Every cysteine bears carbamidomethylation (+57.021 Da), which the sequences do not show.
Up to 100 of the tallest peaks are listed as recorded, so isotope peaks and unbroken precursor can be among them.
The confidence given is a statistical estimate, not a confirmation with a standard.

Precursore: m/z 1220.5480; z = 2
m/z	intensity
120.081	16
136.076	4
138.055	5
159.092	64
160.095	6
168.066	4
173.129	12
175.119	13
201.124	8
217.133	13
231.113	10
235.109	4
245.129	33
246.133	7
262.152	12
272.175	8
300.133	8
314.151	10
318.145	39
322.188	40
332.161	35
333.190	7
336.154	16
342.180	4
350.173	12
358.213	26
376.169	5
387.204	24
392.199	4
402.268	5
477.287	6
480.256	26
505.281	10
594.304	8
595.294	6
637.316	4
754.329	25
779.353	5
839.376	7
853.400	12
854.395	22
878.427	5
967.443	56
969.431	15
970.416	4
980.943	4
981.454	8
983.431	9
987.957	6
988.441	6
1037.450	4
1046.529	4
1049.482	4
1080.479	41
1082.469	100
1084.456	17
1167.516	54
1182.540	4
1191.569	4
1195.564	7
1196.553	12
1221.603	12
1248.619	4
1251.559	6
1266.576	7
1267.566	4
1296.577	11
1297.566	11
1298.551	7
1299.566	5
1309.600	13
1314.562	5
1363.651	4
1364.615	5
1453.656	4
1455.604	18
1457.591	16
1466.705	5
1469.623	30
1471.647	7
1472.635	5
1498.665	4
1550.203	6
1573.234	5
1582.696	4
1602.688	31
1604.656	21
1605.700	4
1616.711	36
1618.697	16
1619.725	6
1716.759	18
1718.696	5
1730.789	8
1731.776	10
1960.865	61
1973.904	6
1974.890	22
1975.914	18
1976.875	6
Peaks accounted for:
y9 1082.47
b16 1960.87
b3-H2O 332.16
y2-NH3 245.13
y13 1602.69
internal-PFL 358.21
y4 480.26
y6 754.33
y12 1455.60
immonium F 120.08
y1 175.12
y7 853.40
y2 262.15
b3 350.17
b2-H2O 231.11
internal-PFLF 505.28
y5 594.30
y2-NH3 M+1 246.13
y3 333.19
internal-PFLFCN 779.35
internal-MPF 376.17
y17-NH3++ 1037.45
Peptide: FTTMPFLFCNVNDVCNFASR (probable)
Modifications: only the fixed ones; Calculated monoisotopic mass: 2439.0810 Da; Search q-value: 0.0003; Residues whose order the peaks leave open: F1-T3, M4-L7, C9-V11, N12-D13

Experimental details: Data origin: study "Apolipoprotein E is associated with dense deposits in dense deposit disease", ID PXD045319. Organism: Homo sapiens. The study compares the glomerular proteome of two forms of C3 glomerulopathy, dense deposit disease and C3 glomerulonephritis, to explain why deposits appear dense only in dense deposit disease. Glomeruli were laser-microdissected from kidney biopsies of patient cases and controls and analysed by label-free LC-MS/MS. The enzyme used for digestion was trypsin.